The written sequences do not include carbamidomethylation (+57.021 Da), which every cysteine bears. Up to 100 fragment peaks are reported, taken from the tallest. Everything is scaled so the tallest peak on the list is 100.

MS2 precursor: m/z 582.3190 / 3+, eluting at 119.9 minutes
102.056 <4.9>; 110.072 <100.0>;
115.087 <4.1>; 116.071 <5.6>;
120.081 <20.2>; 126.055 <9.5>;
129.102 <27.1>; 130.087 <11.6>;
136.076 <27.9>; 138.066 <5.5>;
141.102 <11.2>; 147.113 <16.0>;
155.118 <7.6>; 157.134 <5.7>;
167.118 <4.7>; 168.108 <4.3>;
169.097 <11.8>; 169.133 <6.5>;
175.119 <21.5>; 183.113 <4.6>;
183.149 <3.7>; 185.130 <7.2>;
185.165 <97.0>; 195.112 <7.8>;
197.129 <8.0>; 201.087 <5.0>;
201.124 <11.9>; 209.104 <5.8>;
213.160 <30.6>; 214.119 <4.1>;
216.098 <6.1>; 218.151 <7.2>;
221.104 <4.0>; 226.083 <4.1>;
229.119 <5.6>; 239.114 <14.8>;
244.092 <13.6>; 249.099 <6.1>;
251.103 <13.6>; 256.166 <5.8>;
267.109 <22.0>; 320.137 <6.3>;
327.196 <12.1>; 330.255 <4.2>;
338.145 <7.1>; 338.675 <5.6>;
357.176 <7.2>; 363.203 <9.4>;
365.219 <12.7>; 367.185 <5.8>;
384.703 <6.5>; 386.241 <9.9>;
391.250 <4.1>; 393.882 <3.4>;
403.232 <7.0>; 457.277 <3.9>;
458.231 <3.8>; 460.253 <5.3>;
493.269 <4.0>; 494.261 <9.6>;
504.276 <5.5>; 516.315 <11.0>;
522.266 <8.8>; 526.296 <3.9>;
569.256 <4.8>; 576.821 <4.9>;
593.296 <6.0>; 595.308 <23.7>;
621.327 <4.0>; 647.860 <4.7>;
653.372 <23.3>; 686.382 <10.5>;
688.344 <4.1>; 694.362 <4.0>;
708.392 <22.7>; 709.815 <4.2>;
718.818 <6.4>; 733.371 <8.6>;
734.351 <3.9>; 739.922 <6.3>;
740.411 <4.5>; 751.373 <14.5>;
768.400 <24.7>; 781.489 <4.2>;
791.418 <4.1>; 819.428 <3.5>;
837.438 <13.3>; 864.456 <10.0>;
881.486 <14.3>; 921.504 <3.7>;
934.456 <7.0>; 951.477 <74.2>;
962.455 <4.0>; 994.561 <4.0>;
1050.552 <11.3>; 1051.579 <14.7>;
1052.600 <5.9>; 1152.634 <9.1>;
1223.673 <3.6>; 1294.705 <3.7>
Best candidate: HEALAATGLIDHLIDR
Probability: 90%
Mods: none
Matched intensity: 35%
Cleavages seen: 13 of 15
Order not shown by the fragments: H1-E2, I14-D15
Assignments: 175.119 y1, 403.232 y3, 516.315 y4, 653.372 y5, 768.400 y6, 384.703 y6(2+), 881.486 y7, 994.561 y8, 1051.579 y9, 526.296 y9(2+), 1152.634 y10, 576.821 y10(2+), 1223.673 y11, 1294.705 y12, 647.860 y12(2+), 739.922 y14(2+), 267.109 b2, 338.145 b3, 522.266 b5, 593.296 b6, 751.373 b8, 864.456 b9, 249.099 b2-H2O, 320.137 b3-H2O, 338.675 b7-H2O(2+), 733.371 b8-H2O, 367.185 b8-H2O(2+), 239.114 a2, 256.166 internal-ALA, 102.056 imm. E, 110.072 imm. H

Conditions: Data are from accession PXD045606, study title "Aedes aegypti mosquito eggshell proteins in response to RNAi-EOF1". The sample was obtained from Aedes aegypti aegypti. Conditions of this sample: material: eggshell from mature ovarian follicles; extract: 6 M guanidine hydrochloride extraction, gel band; time: 4 days after blood meal. Digestion: trypsin. Spectra were acquired on Q Exactive Plus.